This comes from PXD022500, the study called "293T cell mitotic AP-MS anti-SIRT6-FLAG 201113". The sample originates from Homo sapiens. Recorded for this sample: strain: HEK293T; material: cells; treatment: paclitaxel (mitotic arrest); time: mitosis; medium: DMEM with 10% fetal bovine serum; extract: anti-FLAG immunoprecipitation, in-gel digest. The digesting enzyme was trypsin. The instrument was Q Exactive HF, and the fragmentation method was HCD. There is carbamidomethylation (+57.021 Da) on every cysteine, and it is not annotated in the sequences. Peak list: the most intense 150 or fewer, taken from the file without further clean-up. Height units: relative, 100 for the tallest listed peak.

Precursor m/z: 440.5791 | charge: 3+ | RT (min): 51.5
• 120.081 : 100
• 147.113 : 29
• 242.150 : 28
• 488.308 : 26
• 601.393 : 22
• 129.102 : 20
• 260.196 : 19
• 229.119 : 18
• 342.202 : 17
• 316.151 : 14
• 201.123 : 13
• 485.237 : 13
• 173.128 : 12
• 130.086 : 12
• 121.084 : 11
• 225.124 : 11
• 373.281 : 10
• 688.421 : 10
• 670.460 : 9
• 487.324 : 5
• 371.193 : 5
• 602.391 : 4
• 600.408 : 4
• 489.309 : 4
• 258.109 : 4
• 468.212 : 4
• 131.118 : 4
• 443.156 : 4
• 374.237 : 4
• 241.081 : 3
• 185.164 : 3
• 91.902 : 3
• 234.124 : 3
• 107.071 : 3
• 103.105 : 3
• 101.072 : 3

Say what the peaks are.
147.113 y1, 260.196 y2, 373.281 y3, 488.308 y4, 601.393 y5, 688.421 y6, 242.150 b2, 371.193 b3, 485.237 b4, 129.102 y1-H2O, 130.086 y1-NH3, 225.124 b2-NH3, 468.212 b4-NH3, 173.128 SL-CO internal, 201.123 SL internal, 229.119 LD internal, 258.109 QE internal, 316.151 SLD internal, 342.202 LDL internal, 101.072 Imm-Q, 120.081 Imm-F, 121.084 Imm-F isotope, 489.309 y4 isotope, 602.391 y5 isotope

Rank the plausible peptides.
LQENFSLDLLK (prob. 99%)

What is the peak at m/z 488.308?
The peak at m/z 488.308 is assigned to y4, which represents the last 4 residues (DLLK), charge 1+.

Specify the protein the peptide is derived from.
Large ribosomal subunit protein mL44 (MRPL44, Q9H9J2), residues 79 to 89.